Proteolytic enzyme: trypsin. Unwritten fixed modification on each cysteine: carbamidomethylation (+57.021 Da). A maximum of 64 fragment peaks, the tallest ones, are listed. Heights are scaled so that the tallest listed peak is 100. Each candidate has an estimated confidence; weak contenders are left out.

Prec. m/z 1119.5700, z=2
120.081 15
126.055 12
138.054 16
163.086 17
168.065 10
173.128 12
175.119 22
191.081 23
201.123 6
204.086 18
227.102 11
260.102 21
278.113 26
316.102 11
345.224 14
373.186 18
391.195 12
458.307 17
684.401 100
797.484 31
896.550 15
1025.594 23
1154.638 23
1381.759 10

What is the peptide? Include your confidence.
[+43.0058]-FSISTDYNLEEVLPELGIR [85%]

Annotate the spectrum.
120.081: imm F; 163.086: a1+; 173.128: internal-SI-CO; 175.119: y1+; 191.081: b1+; 201.123: internal-SI; 227.102: internal-PE; 260.102: b2-H2O+; 278.113: b2+; 345.224: y3+; 373.186: b3-H2O+; 391.195: b3+; 458.307: y4+; 684.401: y6+; 797.484: y7+; 896.550: y8+; 1025.594: y9+; 1154.638: y10+; 1381.759: y12+

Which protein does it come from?
Serine protease inhibitor A3K (Serpina3k, P05545), residues 312 to 330; number of other genes with the same peptide: 1.

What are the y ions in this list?
y1, y3, y4, y6, y7, y8, y9, y10 and y12.

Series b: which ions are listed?
b1, b2 and b3.